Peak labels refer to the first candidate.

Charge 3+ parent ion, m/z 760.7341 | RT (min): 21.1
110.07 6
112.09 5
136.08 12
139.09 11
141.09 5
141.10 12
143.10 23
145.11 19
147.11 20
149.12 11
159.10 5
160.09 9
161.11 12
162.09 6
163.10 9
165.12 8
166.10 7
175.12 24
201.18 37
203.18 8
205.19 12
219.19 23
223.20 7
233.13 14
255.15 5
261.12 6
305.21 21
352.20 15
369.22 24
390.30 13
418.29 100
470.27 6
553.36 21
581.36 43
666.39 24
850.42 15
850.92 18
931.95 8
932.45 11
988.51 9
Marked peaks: 175.12 (y1 +R), 369.22 (y3 +PP), 470.27 (y4 +T), 666.39 (y6 +PV), 850.42 (y18(2+)), 931.95 (y19(2+) +Y), 418.29 (b1 +[+304.2054]-L), 581.36 (b2 +Y), 255.15 (y2-NH3), 352.20 (y3-NH3), 390.30 (a1), 553.36 (a2), 233.13 (internal-YP-CO), 261.12 (internal-YP), 112.09 (immonium R-NH3), 136.08 (immonium Y), 305.21 (tag ion), 850.92 (y18(2+) 13C), 932.45 (y19(2+) 13C)
Best candidate: [+304.2054]-LYPYGGGGGMGSGRPVTPPR
Match confidence: 0.90
Alternative assignments: nothing close
Modifications: an iTRAQ 8-plex tag on the N-terminus
Theoretical neutral mass: 2279.1788 Da
Explained intensity: 60%
Backbone bonds with an ion: 6 of 19
From protein: Serine/threonine-protein phosphatase (A0A3Q1GP76)
Protein positions: 303-322
Taxon: Acanthochromis polyacanthus
Observed mass: 2279.180 Da
Order not fixed by the main ion series: P3-R14, P15-V16

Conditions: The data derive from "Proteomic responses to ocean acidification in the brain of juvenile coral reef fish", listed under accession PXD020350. The sample comes from Acanthochromis polyacanthus. The sample: material: whole brain; time: juvenile, 5 weeks old; extract: protein, tryptic peptides, SCX fractionated; mixed channels: control and elevated CO2 (short-term, long-term, inter-generational) for sensitive and tolerant parental phenotypes. Proteins were proteolysed with trypsin. Data were collected on Q Exactive HF.